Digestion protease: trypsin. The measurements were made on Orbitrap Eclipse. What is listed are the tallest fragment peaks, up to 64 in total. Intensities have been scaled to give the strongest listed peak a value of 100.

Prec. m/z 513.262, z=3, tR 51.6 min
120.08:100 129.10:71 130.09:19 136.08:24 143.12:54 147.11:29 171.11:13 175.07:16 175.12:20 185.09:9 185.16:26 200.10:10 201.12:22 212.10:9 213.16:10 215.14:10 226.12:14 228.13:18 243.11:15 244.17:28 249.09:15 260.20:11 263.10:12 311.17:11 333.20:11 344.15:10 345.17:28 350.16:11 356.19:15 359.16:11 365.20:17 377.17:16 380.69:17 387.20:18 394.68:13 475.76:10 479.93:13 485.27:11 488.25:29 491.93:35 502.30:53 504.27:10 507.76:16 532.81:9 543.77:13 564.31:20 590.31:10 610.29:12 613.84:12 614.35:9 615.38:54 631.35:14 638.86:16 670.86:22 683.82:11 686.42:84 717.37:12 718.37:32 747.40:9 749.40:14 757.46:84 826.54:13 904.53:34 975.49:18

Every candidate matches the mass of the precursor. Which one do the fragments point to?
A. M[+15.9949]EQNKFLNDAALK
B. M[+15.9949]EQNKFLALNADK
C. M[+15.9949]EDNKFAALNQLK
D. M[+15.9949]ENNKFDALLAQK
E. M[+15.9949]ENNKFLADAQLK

Select C (M[+15.9949]EDNKFAALNQLK). Looking at matched b and y ions, we get 3 for A, 2 for B, 8 for C, 2 for D and 3 for E.

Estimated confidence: 0.99
Marked peaks:
- immonium F, 120.08
- y1-H2O, 129.10
- y1-NH3, 130.09
- y1, 147.11
- a2, 249.09
- y2, 260.20
- LNQ internal, 356.19
- y4-NH3, 485.27
- p-CH4SO^3, 491.93
- y4, 502.30
- y5, 615.38
- y11^2, 631.35
- y6, 686.42
- y7, 757.46
- y8, 904.53